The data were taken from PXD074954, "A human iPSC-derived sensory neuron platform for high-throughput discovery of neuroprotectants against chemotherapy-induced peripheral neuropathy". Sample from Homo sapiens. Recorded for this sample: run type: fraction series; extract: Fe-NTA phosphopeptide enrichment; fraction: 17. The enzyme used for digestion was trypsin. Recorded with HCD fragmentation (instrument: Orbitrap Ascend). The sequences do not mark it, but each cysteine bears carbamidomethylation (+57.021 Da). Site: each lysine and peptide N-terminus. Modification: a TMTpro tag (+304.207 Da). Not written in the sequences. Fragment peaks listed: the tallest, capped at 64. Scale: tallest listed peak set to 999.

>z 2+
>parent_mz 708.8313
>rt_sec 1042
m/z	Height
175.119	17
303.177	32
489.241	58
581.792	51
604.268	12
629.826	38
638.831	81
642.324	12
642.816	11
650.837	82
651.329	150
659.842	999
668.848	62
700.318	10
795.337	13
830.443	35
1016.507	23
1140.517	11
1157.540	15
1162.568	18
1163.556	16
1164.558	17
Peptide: ANS(+79.97)RDGEAGR (0.90)
Mods: phosphorylation on S3 | Error: +0.1 ppm | Explained intensity: 67% | Cleavages seen: 4 of 9 | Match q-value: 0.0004 | Protein: Rho guanine nucleotide exchange factor 2 (ARHGEF2, Q92974) | Protein's organism: Homo sapiens | Order not shown by the fragments: A1-R4, G6-E7, A8-G9
Peak identities:
y1: 175.12
y3: 303.18
y5: 489.24
y6: 604.27
prec-H3PO4++: 659.84
prec-NH3++: 700.32
b5-H3PO4: 830.44
b7-H3PO4: 1016.51